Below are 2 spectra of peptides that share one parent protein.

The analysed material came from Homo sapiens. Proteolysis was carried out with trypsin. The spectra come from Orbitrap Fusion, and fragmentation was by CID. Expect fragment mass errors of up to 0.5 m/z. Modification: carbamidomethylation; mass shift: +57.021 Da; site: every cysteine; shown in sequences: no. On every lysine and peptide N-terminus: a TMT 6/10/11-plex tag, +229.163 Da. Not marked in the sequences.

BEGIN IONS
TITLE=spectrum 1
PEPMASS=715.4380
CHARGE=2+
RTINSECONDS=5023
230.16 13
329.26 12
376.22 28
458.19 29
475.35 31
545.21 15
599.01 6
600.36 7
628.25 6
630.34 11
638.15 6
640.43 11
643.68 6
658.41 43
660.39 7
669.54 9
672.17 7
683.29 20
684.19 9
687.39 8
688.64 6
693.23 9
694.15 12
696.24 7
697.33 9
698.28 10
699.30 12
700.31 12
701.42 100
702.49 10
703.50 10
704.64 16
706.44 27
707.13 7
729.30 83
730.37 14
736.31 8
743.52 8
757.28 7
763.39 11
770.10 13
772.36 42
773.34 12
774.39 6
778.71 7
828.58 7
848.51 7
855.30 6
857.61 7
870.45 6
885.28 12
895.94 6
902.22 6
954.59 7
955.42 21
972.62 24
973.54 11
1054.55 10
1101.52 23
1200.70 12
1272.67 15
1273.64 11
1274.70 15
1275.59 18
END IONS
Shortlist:
  VESLAPEVK | 0.99
What each peak is: {"b1": 329.26, "y1": 376.22, "b2": 458.19, "y2": 475.35, "b3": 545.21, "a4": 630.34, "b4": 658.41, "y4": 701.42, "y4 M+1": 702.49, "precursor-H2O++": 706.44, "b5": 729.30, "b5 M+1": 730.37, "y5": 772.36, "y5 M+1": 773.34, "y7-H2O": 954.59, "b7": 955.42, "y7": 972.62, "y7 M+1": 973.54, "b8": 1054.55, "y8": 1101.52}

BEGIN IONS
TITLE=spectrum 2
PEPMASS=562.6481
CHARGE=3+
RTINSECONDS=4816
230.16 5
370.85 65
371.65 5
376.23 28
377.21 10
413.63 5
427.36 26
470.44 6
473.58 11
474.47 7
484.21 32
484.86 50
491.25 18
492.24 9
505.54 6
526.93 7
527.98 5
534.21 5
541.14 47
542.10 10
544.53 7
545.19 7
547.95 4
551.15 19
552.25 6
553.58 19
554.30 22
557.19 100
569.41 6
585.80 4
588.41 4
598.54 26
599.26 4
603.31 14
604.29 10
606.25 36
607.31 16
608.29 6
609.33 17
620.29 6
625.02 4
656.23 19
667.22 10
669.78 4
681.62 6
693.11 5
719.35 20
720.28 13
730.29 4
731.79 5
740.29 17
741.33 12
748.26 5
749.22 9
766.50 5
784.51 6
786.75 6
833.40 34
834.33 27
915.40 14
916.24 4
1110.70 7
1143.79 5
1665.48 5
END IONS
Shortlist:
  MIEHLNLDDK | 0.99
What each peak is: {"b4++": 370.85, "y1": 376.23, "y1 M+1": 377.21, "b5++": 427.36, "y6++": 473.58, "b6++": 484.21, "y2": 491.25, "b7++": 541.14, "y3-H2O": 588.41, "b8++": 598.54, "b3": 603.31, "y3": 606.25, "y3 M+1": 607.31, "b9++": 656.23, "y4": 719.35, "b4": 740.29, "y5": 833.40}

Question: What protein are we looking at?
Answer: Nesprin-1 (SYNE1, Q8NF91).